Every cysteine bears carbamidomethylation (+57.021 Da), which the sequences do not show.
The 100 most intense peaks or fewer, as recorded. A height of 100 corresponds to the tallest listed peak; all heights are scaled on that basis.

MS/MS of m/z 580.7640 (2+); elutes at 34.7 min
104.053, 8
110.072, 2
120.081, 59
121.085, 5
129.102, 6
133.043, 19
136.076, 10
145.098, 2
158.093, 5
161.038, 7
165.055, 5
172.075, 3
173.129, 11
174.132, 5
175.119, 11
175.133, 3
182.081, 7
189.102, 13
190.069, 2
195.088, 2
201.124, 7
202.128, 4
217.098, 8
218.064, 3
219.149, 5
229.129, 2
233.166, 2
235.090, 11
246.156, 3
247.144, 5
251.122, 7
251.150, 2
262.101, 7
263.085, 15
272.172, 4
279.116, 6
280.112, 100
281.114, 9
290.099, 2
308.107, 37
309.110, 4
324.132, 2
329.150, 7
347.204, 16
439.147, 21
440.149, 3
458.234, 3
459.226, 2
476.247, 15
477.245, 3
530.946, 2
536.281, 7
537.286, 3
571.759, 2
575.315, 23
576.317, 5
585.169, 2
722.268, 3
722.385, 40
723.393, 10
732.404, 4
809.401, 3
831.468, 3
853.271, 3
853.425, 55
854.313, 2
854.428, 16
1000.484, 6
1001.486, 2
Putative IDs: {"CFMFVETAR": 0.99}
Modified residues: only the fixed ones | Calculated mass: 1159.5154 Da | Matched intensity: 72% | Backbone bonds with an ion: 7 of 8 | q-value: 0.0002 | Measured neutral mass: 1159.513 Da | Order taken from the database: C1-F2
Explained peaks: {"104.053": "imm M", "120.081": "imm F", "121.085": "imm F iso1", "133.043": "a1", "158.093": "y1-NH3", "175.119": "y1", "219.149": "internal FV-CO", "229.129": "y2-NH3", "246.156": "y2", "247.144": "internal FV", "251.122": "internal FM-CO", "279.116": "internal FM", "280.112": "a2", "281.114": "a2 iso1", "290.099": "b2-H2O", "308.107": "b2", "309.110": "b2 iso1", "347.204": "y3", "439.147": "b3", "440.149": "b3 iso1", "458.234": "y4-H2O", "476.247": "y4", "571.759": "p-H2O 2+", "575.315": "y5", "576.317": "y5 iso1", "722.385": "y6", "723.393": "y6 iso1", "853.425": "y7", "854.428": "y7 iso1"}

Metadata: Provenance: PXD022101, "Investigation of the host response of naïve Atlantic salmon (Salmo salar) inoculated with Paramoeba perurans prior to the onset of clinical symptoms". This one is from Salmo salar. Recorded for this sample: material: blood serum. The enzyme used for digestion was trypsin. Instrument: Q Exactive, HCD.